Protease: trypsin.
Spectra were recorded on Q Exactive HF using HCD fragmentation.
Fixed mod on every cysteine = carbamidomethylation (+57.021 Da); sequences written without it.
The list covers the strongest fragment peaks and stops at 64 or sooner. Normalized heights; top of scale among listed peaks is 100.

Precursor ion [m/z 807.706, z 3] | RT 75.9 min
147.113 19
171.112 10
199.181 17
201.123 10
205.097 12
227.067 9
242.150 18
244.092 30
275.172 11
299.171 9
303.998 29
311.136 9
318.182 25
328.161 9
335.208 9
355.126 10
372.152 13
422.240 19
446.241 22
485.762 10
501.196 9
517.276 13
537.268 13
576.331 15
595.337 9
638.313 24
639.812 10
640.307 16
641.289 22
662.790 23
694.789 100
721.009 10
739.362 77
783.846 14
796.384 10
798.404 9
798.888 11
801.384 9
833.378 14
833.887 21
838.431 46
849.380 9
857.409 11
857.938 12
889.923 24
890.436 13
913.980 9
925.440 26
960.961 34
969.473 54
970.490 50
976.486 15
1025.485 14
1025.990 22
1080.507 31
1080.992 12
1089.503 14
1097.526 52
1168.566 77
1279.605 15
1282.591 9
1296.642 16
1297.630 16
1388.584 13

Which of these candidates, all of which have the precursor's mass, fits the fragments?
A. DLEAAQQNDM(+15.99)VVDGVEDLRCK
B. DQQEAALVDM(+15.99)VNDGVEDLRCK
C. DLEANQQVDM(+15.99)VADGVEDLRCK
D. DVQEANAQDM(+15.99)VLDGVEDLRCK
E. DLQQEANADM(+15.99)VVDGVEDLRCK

The answer is B.

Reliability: very strong
Annotated peaks:
mz,ion
147.113,y1
227.067,b2-NH3
244.092,b2
355.126,b3-NH3
372.152,b3
501.196,b4
576.331,y4
783.846,y13^2+
801.384,y14-CH4SO^2+
833.378,y14^2+
833.887,y14^2+ 13C
889.923,y15^2+
925.440,y16^2+
960.961,y17^2+
976.486,y8
1025.485,y18^2+
1025.990,y18^2+ 13C
1080.507,y19-H2O^2+
1080.992,y19-NH3^2+
1089.503,y19^2+
Likely also present: FGIQAQMVTTDFQK, 2+, precursor 807.40. Ions: b2 205.097, y2 275.172, b3 318.182, y3 422.240, b4 446.241, b5 517.276, y4 537.268, y5 638.313, y6 739.362, y7 838.431, y8 969.473, y9 1097.526, y10 1168.566